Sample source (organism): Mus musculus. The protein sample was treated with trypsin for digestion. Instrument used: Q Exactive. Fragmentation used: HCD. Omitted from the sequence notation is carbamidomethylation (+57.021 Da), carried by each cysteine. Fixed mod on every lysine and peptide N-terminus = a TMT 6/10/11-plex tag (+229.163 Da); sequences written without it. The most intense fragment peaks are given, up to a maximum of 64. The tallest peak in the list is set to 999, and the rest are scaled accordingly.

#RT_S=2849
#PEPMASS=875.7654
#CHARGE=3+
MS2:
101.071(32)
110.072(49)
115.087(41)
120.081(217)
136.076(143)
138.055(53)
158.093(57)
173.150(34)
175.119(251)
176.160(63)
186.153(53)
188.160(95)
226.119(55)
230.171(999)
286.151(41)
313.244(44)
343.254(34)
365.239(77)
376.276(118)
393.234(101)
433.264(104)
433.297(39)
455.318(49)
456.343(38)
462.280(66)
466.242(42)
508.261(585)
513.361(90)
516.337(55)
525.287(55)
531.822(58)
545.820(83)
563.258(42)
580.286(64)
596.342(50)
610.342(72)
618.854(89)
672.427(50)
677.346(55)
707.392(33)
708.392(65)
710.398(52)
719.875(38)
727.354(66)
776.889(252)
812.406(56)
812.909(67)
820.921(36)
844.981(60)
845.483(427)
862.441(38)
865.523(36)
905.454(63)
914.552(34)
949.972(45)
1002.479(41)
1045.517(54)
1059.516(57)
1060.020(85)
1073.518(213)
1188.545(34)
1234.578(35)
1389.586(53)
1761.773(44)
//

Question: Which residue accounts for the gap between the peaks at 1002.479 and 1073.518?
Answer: Taking the difference yields 71.039, in agreement with alanine (A), residue mass 71.037.

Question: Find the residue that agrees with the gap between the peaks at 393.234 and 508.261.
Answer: Gap 115.027: aspartate (D), residue mass 115.027.

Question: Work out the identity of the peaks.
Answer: 175.119 -> y1 | 466.242 -> y3 | 580.286 -> y4 | 727.354 -> y5 | 1002.479 -> y7 | 1073.518 -> y8 | 1188.545 -> y9 | 1059.516 -> y14²⁺ | 393.234 -> b1 | 508.261 -> b2 | 865.523 -> b3 | 433.264 -> b3²⁺ | 545.820 -> b5²⁺ | 610.342 -> b6²⁺ | 776.889 -> b8²⁺ | 812.406 -> b9²⁺ | 949.972 -> b11²⁺ | 158.093 -> y1-NH3 | 286.151 -> y2-NH3 | 563.258 -> y4-NH3 | 1389.586 -> y10-NH3 | 365.239 -> a1 | 226.119 -> internal-PQ | 455.318 -> internal-KP | 101.071 -> immonium Q | 120.081 -> immonium F | 136.076 -> immonium Y | 230.171 -> intact tag | 812.909 -> b9²⁺ 13C | 1060.020 -> y14²⁺ 13C

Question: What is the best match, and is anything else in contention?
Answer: YDKPQEW(+31.99)DAQFFNYQR
Chance of being right: 90%

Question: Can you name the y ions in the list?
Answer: y1, y3, y4, y5, y7, y8, y9 and y14.

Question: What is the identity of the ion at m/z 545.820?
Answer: Identity of m/z 545.820: b5²⁺ - the first 5 residues (YDKPQ), charge 2+.

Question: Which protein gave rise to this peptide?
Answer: Alpha-mannosidase 2x (Man2a2, Q8BRK9), residues 429 to 444; the same sequence is also encoded elsewhere (other genes: 1).

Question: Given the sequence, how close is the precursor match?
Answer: Theory gives m/z 875.7640; the error is then +1.6 ppm.